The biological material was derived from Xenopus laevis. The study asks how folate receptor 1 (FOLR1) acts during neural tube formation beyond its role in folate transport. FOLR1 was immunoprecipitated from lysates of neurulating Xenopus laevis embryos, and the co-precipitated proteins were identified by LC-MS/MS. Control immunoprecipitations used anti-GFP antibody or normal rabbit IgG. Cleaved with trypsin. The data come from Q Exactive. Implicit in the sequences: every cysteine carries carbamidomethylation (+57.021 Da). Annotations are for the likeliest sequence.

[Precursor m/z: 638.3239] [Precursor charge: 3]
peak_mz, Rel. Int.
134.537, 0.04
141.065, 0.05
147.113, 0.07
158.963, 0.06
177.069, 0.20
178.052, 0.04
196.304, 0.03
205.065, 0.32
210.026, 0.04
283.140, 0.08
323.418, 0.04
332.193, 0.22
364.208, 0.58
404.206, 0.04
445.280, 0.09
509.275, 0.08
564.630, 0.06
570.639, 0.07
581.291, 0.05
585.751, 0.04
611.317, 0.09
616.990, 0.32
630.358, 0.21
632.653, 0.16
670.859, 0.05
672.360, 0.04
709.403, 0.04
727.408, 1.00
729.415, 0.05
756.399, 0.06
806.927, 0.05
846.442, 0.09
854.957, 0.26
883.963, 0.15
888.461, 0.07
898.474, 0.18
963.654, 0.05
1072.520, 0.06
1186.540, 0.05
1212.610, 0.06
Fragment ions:
| m/z | ion |
|---|---|
| 147.113 | y1 +K |
| 332.193 | y3 +GQ |
| 445.280 | y4 +I |
| 630.358 | y6 +GQ |
| 727.408 | y7 +P |
| 364.208 | y7^2+ |
| 898.474 | y9 +GN |
| 1212.610 | y12 +GEQ |
| 670.859 | y13^2+ +K |
| 854.957 | y17^2+ |
| 205.065 | b2 +M(+15.99)G |
| 1072.520 | b11 |
| 1186.540 | b12 +N |
| 846.442 | y17-NH3^2+ |
| 141.065 | b2-CH4SO |
| 509.275 | b6-CH4SO |
| 177.069 | a2 |
| 616.990 | precursor-CH4SO^3+ |
| 632.653 | precursor-NH3^3+ |
| 283.140 | PGQ internal |
Top hit: M(+15.99)GPTGLKGEQGNPGQIGQK
How sure: very strong
Other candidates: none
Mass error: +1.4 ppm | Cleavages seen: 10 of 18 | Protein match: Fibrinogen C-terminal domain-containing protein (XELAEV_18038249mg, A0A974C5F6) | Protein's organism: Xenopus laevis | Measured neutral mass: 1911.950 Da | Residues the ladder does not order: M1-G2, P3-L6, G8-Q10, G14-Q15, G17-Q18